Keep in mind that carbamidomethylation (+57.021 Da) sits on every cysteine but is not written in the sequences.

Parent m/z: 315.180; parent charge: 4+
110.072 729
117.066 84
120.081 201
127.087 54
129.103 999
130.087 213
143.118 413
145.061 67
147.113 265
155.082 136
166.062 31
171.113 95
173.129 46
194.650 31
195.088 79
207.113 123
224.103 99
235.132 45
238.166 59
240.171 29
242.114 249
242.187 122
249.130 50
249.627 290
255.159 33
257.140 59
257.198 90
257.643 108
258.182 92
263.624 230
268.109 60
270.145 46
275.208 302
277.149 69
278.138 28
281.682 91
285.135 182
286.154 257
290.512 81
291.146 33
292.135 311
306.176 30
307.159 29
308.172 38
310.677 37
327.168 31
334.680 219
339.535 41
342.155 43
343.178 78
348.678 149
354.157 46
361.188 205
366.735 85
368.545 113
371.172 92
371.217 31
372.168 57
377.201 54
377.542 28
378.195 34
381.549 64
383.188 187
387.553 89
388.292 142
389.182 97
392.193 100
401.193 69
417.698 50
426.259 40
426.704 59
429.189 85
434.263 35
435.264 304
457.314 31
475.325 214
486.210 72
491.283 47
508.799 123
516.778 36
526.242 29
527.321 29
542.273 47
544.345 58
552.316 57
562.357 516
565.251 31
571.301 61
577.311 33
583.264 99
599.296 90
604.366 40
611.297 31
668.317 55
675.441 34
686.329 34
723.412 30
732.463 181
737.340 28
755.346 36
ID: PGSFHGLSSLKK [99%]
Mods: none; Monoisotopic mass: 1256.6877 Da; Matched intensity: 77%; Bond coverage: 11 of 11; Source protein: Leucine-rich repeat-containing protein 4 (LRRC4, Q9HBW1); Measured neutral mass: 1256.691 Da; Residues whose order the peaks leave open: none
Assignments: immonium H at 110.072, internal-GS-28 at 117.066, immonium F at 120.081, a2 at 127.087, y1-18 at 129.103, y1-17 at 130.087, internal-GL-28 at 143.118, internal-GS at 145.061, y1 at 147.113, b2 at 155.082, internal-GL at 171.113, y3^2+ at 194.650, internal-HG at 195.088, b3-18 at 224.103, y4^2+ at 238.166, b3 at 242.114, internal-LK at 242.187, internal-FH-28 at 257.140, y2-18 at 257.198, y2-17 at 258.182, b5^2+ at 263.624, y2 at 275.208, y5^2+ at 281.682, internal-FH at 285.135, y8^3+ at 290.512, b6^2+ at 292.135, internal-HGL at 308.172, p-18^4+ at 310.677, y9^3+ at 339.535, internal-FHG at 342.155, b7^2+ at 348.678, internal-SFH-18 at 354.157, a4 at 361.188, y7^2+ at 366.735, y10^3+ at 368.545, b4-18 at 371.172, internal-SFH at 372.168, b8-18^2+ at 383.188, y11^3+ at 387.553, y3 at 388.292, b4 at 389.182, b8^2+ at 392.193, y8-18^2+ at 426.259, b9-18^2+ at 426.704, internal-GSFH at 429.189, y8^2+ at 435.264, y4-18 at 457.314, y4 at 475.325, y9^2+ at 508.799, b5 at 526.242, y5-18 at 544.345, y10^2+ at 552.316, y5 at 562.357, b6-18 at 565.251, b6 at 583.264, y6 at 675.441, y7 at 732.463

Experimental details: organism=Homo sapiens. Enzyme used for proteolysis: trypsin. Peptide fragmentation: HCD.